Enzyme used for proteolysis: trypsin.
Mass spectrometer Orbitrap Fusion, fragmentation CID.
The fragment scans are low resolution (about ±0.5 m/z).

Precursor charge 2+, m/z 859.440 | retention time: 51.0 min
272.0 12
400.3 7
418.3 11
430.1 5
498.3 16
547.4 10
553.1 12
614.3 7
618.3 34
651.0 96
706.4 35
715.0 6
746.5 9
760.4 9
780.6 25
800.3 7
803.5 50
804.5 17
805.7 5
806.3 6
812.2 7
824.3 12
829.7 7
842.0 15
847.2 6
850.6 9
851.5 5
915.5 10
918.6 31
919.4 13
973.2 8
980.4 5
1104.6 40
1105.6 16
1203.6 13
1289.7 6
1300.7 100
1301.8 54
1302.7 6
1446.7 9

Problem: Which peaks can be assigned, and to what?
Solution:
y4	547.4
y5 +A	618.3
y6 +K	746.5
y7 +G	803.5
y8 +D	918.6
y9 +W	1104.6
y9^2+	553.1
y10 +V	1203.6
y11 +P	1300.7
y11^2+	651.0
y13^2+ +MQ	780.6
y14^2+ +S	824.3
b4	418.3
b6 +PV	614.3
b7 +W	800.3
b8 +D	915.5
b13	1446.7
b5-17	498.3
b3-18 or y2	272.0
precursor-18^2+	850.6
y7 isotope	804.5
y8 isotope	919.4
y9 isotope	1105.6
y11 isotope	1301.8

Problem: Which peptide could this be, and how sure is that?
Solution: ASMQPVWDGKAFQPR [firm, 99%]

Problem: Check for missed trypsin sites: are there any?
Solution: Number missed: 1, directly after K10.

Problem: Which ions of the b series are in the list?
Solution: b4, b6, b7, b8 and b13.

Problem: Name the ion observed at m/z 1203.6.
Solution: The peak at m/z 1203.6 comes from y10, that is, the last 10 residues (VWDGKAFQPR), charge 1+.

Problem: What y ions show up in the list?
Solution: y4, y5, y6, y7, y8, y9, y10, y11, y13 and y14.